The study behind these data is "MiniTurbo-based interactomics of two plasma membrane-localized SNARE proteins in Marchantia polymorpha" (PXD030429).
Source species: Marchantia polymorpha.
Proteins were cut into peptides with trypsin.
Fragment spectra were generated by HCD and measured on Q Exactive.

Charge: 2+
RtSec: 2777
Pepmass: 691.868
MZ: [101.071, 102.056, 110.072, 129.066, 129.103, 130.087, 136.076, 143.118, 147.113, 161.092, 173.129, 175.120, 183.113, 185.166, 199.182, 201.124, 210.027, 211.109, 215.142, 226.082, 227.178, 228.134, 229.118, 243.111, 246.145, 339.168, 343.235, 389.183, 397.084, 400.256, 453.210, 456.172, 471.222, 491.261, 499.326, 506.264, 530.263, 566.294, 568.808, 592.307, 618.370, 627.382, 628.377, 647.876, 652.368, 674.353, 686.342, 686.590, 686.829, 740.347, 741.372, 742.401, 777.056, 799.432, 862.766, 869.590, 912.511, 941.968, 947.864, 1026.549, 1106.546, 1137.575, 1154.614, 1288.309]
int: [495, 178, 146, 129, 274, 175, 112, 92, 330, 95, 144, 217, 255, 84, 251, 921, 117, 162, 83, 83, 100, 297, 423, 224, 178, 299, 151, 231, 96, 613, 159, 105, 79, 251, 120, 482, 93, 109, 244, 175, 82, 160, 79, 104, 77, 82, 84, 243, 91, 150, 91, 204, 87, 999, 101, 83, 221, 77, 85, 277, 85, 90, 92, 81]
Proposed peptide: EVQNLGDQVGPVK
Chance of being right: 99%
Formula: C59H99N17O21; Theoretical neutral mass: 1381.7201 Da; Explained intensity: 58%; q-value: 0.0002; Protein's organism: Marchantia polymorpha; Neutral mass: 1381.721 Da; Residues the ladder does not order: E1-V2
Marked peaks:
101.071: imm Q
102.056: a1+
129.103: y1-H2O+
130.087: y1-NH3+
147.113: y1+
201.124: a2+
211.109: b2-H2O+
228.134: internal VQ
229.118: b2+
243.111: internal QN
339.168: b3-H2O+
343.235: y3+
400.256: y4+
453.210: b4-H2O+
471.222: b4+
499.326: y5+
566.294: b5-H2O+
568.808: y11-H2O++
627.382: y6+
742.401: y7+
799.432: y8+
912.511: y9+
1026.549: y10+
1137.575: b11+
1154.614: y11+